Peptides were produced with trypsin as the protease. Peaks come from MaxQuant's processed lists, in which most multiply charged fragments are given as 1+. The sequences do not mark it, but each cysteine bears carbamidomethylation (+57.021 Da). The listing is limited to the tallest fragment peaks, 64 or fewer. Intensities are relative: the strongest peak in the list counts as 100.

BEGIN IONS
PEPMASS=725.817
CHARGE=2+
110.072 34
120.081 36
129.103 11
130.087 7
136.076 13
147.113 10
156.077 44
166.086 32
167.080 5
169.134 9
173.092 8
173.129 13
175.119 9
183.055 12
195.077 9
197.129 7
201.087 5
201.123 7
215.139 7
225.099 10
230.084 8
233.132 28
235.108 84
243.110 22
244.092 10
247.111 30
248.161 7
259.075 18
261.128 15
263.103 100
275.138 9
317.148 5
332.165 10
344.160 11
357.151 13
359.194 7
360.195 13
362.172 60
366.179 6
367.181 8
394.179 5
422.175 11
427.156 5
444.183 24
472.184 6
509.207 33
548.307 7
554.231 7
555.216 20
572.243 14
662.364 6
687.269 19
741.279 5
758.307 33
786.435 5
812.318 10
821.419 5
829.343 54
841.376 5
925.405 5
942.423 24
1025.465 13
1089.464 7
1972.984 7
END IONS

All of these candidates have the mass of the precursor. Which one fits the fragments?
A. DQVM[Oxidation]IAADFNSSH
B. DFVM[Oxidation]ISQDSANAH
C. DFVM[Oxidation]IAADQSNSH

It is C, DFVM[Oxidation]IAADQSNSH. b and y ions matched: 4 for A, 7 for B and 13 for C.

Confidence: 99%
Marked peaks: y1 (156.077); y2 (243.110); y3 (357.151); y4 (444.183); y5 (572.243); y6 (687.269); y7 (758.307); y8 (829.343); y9 (942.423); y10 (1089.464); b2 (263.103); b3 (362.172); b4 (509.207); y2-H2O (225.099); y4-NH3 (427.156); y5-H2O (554.231); y5-NH3 (555.216); y7-NH3 (741.279); y8-NH3 (812.318); y9-NH3 (925.405); y10-CH4SO (1025.465); b3-H2O (344.160); a2 (235.108); int. M[Oxidation]I-CO (233.132); int. DQ (244.092); int. VM[Oxidation] (247.111); int. M[Oxidation]I (261.128); int. M[Oxidation]IA (332.165); int. VM[Oxidation]I (360.195); int. FVM[Oxidation] (394.179); imm(H) (110.072); imm(F) (120.081)